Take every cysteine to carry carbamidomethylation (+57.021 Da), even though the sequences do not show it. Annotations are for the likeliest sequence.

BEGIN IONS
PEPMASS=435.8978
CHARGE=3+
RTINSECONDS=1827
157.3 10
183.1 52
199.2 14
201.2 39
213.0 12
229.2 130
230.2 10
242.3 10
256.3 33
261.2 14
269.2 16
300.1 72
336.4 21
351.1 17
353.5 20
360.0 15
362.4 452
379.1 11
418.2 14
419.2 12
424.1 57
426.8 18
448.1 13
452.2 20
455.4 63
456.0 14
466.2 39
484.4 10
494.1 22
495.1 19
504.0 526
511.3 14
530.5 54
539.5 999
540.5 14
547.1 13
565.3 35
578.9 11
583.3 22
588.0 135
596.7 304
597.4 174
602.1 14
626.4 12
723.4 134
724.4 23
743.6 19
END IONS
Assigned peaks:
y(4)^2+	256.3
y(6)	723.4
y(6)^2+	362.4
y(8)^2+	455.4
y(9)^2+	504.0
y(9)^3+	336.4
y(10)^2+	539.5
y(11)^2+	596.7
b(2)	229.2
b(3)	300.1
b(6)	583.3
y(11)-H2O^2+	588.0
b(5)-H2O	466.2
b(6)-H2O	565.3
a(2)	201.2
y(6) isotope	724.4
ID: IDAPSVPDLHNK
Probability: 99%
Elemental formula: C57H92N16O19 | Calculated mass: 1304.6725 Da | Matched intensity: 81% | Bond coverage: 6 of 11 | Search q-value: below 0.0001 | Residues whose order the peaks leave open: S5-V6, P7-D8, L9-K12

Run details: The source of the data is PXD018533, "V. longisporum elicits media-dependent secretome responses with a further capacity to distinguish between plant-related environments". The material is from Verticillium longisporum. Recorded for this sample: strain: Vl43; material: culture supernatant (exoproteome); medium: simulated xylem medium; time: 4 days in test medium after 4 days pre-culture. Protease for the digest: trypsin. Fragmentation by CID; spectra measured on LTQ Orbitrap Velos. Fragment m/z values are accurate only to about 0.5.